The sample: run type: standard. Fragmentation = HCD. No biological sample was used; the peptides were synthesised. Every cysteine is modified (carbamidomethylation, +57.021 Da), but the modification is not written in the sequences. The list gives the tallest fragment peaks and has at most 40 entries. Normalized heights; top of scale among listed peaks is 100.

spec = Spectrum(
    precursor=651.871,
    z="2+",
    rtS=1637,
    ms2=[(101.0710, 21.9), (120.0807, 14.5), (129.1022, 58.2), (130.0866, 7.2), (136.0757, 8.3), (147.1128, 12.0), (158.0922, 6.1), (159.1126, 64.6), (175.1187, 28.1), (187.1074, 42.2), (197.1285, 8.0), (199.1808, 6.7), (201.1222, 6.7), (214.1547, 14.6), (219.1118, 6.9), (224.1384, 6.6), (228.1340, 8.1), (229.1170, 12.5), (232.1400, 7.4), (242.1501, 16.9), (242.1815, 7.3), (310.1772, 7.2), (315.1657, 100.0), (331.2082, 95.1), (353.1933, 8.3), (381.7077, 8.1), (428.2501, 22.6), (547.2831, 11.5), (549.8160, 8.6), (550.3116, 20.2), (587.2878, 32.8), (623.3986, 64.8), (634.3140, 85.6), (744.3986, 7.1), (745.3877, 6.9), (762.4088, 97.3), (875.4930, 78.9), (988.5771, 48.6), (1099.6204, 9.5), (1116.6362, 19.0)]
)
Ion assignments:
y1	175.12
y2	232.14
y3	331.21
y5	547.28
y6	634.31
y7	762.41
y7 2+	381.71
y8	875.49
y9	988.58
y10	1116.64
b2	187.11
b3	315.17
b4	428.25
y1-NH3	158.09
y7-H2O	744.40
y7-NH3	745.39
y10-H2O 2+	549.82
y10-NH3 2+	550.31
a2	159.11
QL-CO internal	214.15
VQ internal	228.13
QL internal	242.15
imm Q	101.07
Possible identities:
1. SVQLLKSTDVGR, 99%
Calculated monoisotopic mass: 1301.7303 Da | Neutral mass: 1301.727 Da | Stretches of unproven order: S1-V2, T8-D9